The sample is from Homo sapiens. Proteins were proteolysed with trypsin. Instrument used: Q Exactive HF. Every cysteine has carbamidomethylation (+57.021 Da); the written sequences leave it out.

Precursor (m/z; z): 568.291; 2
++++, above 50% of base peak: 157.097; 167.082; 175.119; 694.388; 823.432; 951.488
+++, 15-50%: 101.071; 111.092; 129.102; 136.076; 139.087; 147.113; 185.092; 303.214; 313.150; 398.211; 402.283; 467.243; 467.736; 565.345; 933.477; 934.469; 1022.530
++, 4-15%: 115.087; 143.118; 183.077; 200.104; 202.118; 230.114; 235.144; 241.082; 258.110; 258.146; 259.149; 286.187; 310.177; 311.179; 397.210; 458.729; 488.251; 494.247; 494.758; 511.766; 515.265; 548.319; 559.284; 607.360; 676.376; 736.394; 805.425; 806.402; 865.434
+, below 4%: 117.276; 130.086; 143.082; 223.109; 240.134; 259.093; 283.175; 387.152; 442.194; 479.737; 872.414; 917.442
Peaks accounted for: y_1 175.119, y_2 303.214, y_3 402.283, y_4 565.345, y_4++ 283.175, y_5 694.388, y_6 823.432, y_7 951.488, y_8 1022.530, y_8++ 511.766, b_2 185.092, b_3 313.150, b_4 442.194, y_2-NH3 286.187, y_4-NH3 548.319, y_5-H2O 676.376, y_6-H2O 805.425, y_6-NH3 806.402, y_7-H2O 933.477, y_7-NH3 934.469, y_7-H2O++ 467.243, y_7-NH3++ 467.736, b_2-H2O 167.082, a_2 157.097, prec-H2O++ 559.284, internal AQ 200.104, internal QE-CO 230.114, internal EE-H2O 241.082, internal QE 258.110, internal EE 259.093, internal QEE 387.152, Imm-Q 101.071, Imm-Y 136.076
Candidates, best first: {"(+42.01)-AAQEEYVKR": "90%"}
Elemental formula: C49H78N14O17
Cleavages seen: 8 of 8
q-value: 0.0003
Source protein: Fructose-bisphosphate aldolase A (ALDOA, P04075)
Protein positions: 323-331
Species: Homo sapiens
Neutral mass: 1134.567 Da
Order not shown by the fragments: none